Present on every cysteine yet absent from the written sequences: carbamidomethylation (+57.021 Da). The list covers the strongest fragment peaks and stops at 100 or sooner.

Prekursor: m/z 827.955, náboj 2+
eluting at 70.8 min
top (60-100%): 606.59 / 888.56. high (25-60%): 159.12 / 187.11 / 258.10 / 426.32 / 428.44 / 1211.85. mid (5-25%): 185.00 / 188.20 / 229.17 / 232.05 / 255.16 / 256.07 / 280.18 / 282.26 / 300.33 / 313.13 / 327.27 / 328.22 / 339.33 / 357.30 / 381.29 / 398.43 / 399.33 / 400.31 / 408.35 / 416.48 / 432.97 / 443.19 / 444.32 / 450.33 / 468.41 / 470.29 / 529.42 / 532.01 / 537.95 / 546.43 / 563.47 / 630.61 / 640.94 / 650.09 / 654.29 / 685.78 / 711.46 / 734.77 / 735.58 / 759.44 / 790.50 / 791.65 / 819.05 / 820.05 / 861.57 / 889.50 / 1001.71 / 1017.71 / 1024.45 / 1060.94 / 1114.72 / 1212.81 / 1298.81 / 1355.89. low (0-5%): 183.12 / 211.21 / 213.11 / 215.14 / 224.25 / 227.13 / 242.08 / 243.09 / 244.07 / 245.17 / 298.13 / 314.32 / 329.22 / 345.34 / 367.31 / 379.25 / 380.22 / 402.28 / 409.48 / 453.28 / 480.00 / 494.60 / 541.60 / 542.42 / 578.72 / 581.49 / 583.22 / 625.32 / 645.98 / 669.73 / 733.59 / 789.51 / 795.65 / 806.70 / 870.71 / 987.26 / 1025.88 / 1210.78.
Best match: SVLGSPLIEETTPVGR (high)
Mods: none; Elemental formula: C72H123N19O25; Calculated mass: 1653.8938 Da; Share of listed intensity explained: 55%; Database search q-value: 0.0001
Ions assigned: a2 at 159.12; b2 at 187.11; y2-NH3 at 215.14; y2 at 232.05; b3-H2O at 282.26; b3 at 300.33; b4-H2O at 339.33; b4 at 357.30; a5 at 416.48; b5-H2O at 426.32; y4 at 428.44; b5 at 444.32; y5 at 529.42; b6 at 541.60; y11++ at 606.59; y6 at 630.61; y12++ at 650.09; b7 at 654.29; y7 at 759.44; parent-H2O++ at 819.05; y8 at 888.56; y8 13C at 889.50; y9 at 1001.71; y10 at 1114.72; y11 at 1211.85; y11 13C at 1212.81; y12 at 1298.81; y13 at 1355.89

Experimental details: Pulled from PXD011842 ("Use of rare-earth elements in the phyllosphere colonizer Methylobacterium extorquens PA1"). The analysed material came from Methylorubrum extorquens PA1. Sample details: strain: PA1; material: bacterial cells. Proteolytic enzyme: trypsin. Recorded with HCD fragmentation (instrument: Orbitrap Fusion). Low-resolution MS/MS; allow 0.5 m/z on fragment masses.